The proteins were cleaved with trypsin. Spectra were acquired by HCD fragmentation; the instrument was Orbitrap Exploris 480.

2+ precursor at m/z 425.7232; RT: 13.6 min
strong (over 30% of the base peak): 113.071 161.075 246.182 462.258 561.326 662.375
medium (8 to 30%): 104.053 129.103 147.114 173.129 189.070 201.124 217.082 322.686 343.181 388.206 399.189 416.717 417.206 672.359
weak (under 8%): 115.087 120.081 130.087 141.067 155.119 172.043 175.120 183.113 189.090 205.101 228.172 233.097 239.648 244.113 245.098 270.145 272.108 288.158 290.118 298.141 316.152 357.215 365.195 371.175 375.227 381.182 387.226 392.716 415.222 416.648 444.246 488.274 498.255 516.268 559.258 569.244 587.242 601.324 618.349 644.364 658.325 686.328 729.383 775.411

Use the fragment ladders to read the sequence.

At charge 2+, a precursor m/z of 425.7232 gives a neutral mass of 849.432 Da.

For the y series, read from the C-terminus and start from water plus a proton (19.018):
y1 147.114: +128.096 = K
y2 246.182: +99.068 = V
y3 375.227: +129.045 = E
y4 462.258: +87.031 = S
y5 561.326: +99.068 = V
y6 662.375: +101.049 = T
MH+ - last y ion: 188.06 = tentatively G + M, or S + T, order unknown

b series from the N-terminal end, starting value H+ (1.007):
b2 189.070: +188.063 = tentatively G + M, or S + T, order unknown
b3 290.118: +101.048 = T

Together the steps give [gap 188.063]TVSEVK, with each open stretch written as its mass.

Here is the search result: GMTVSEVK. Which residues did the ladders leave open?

188.063 Da is GM, whose residues add up to 188.062.
Its calculated mass is 849.427 Da, and the precursor gives 849.432.

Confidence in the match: 0.99
Annotated peaks:
- 104.053: imm. M
- 129.103: y_1-H2O+
- 130.087: y_1-NH3+
- 147.114: y_1+
- 161.075: a_2+
- 173.129: internal-TV-CO
- 183.113: internal-TV-H2O
- 189.070: b_2+
- 201.124: internal-TV
- 205.101: internal-MT-CO
- 217.082: internal-SE
- 228.172: y_2-H2O+
- 233.097: internal-MT
- 246.182: y_2+
- 270.145: internal-TVS-H2O
- 272.108: b_3-H2O+
- 288.158: internal-TVS
- 290.118: b_3+
- 298.141: internal-VSE-H2O
- 316.152: internal-VSE
- 322.686: y_6-H2O++
- 357.215: y_3-H2O+
- 371.175: b_4-H2O+
- 375.227: y_3+
- 388.206: y_7-H2O++
- 415.222: internal-VSEV
- 416.717: p-H2O++
- 417.206: p-NH3++
- 444.246: y_4-H2O+
- 462.258: y_4+
- 561.326: y_5+
- 644.364: y_6-H2O+
- 662.375: y_6+
- 775.411: y_7-H2O+